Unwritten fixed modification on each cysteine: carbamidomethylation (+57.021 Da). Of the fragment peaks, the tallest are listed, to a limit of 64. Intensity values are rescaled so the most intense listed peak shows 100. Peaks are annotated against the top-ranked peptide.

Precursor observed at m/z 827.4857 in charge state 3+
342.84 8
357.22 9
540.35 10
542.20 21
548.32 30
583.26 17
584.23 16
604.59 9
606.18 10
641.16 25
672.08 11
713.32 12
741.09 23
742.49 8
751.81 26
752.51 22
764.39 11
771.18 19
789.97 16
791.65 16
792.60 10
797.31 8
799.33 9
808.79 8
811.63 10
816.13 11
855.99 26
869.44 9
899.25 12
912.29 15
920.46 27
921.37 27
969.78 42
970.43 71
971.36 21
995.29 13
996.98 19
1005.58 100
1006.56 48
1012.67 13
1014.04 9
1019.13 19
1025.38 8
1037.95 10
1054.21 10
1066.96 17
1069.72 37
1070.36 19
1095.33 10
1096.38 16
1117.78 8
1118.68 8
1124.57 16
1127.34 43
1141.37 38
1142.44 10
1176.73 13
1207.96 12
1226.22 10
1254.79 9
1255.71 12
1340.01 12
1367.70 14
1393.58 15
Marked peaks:
mz,ion
342.84,b3
542.20,b5
641.16,b6
741.09,y7
742.49,b14++
751.81,y21+++
791.65,y15++
797.31,b15-H2O++
855.99,y16++
869.44,y8
899.25,b8
920.46,y17++
970.43,y18++
995.29,b9-NH3
1005.58,y19++
1025.38,b19++
1069.72,y20++
1095.33,b10-H2O
1096.38,b10-NH3
1127.34,y21++
1141.37,y11
1142.44,y11 iso1
1367.70,y13
Peptide: NLDKAVEELTLISGQKPVITLAK - very high, 99%
Modifications: none; Precursor mass error: +3.7 ppm; Backbone bonds with an ion: 13 of 22; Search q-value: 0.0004; Protein: Large ribosomal subunit protein uL5 (rplE, A0A2T5IP92); Protein positions: 49-71; Protein's organism: Trichococcus patagoniensis

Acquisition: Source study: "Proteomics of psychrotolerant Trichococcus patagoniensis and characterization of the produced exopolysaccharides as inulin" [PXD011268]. Sample species: Trichococcus patagoniensis. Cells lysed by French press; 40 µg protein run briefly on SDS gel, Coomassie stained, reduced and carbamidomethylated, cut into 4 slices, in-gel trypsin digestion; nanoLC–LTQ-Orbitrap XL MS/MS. The sample: strain: DSM 18806T; material: cells; treatment: growth at 30 °C; extract: French press lysate, in-gel tryptic digest; fraction: gel slice c. Digestion enzyme: trypsin. Ion dissociation was performed by CID. Fragment m/z values are accurate only to about 0.5.